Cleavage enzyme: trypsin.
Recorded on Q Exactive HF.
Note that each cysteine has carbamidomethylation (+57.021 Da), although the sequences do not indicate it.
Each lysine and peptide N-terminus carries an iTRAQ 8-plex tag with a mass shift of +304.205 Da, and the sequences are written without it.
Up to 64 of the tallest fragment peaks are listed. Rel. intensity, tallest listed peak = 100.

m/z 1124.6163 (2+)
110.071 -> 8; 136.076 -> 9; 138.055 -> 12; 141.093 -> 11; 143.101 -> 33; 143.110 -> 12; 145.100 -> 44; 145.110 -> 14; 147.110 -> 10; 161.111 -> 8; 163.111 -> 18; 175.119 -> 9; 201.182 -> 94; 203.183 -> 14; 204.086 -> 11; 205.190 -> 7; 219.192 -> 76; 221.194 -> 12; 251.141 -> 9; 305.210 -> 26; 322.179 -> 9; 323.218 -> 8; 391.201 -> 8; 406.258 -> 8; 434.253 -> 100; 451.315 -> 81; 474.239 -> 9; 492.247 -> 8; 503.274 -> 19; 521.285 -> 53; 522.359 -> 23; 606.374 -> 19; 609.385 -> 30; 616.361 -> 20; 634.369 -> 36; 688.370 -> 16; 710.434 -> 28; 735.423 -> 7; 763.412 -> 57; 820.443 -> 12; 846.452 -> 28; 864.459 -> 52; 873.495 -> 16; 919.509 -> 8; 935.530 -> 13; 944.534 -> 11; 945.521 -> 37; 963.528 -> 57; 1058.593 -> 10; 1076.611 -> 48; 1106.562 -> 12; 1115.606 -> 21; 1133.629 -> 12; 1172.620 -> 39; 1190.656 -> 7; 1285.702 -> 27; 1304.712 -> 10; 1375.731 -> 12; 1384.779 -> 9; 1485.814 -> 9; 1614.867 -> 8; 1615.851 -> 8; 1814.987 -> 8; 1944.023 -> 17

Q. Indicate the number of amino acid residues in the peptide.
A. 16 residues.

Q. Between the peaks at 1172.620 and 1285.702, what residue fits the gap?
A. The residue matching the gap of 113.082 is leucine or isoleucine (L/I), residue mass 113.084.

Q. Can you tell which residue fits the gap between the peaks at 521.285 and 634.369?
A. Here the gap is 113.084, a match for leucine or isoleucine (L/I) with its residue mass of 113.084.

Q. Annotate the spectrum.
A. imm Y = 136.076, intact tag = 305.210, a1 = 406.258, b1 = 434.253, y1 = 451.315, b2-18 = 503.274, b2 = 521.285, y2 = 522.359, a3 = 606.374, y3 = 609.385, b3-18 = 616.361, b3 = 634.369, y4 = 710.434, b4 = 763.412, b5-18 = 846.452, b5 = 864.459, y5 = 873.495, a6 = 935.530, y6 = 944.534, b6-18 = 945.521, b6 = 963.528, b7 = 1076.611, y8 = 1115.606, b8 = 1133.629, y9 = 1172.620, b9 = 1190.656, y10 = 1285.702, b10 = 1304.712, b11 = 1375.731, y11 = 1384.779, y12 = 1485.814, y13 = 1614.867, y15 = 1814.987

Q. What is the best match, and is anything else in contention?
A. ESIETVIGGNAYTSAK [0.99]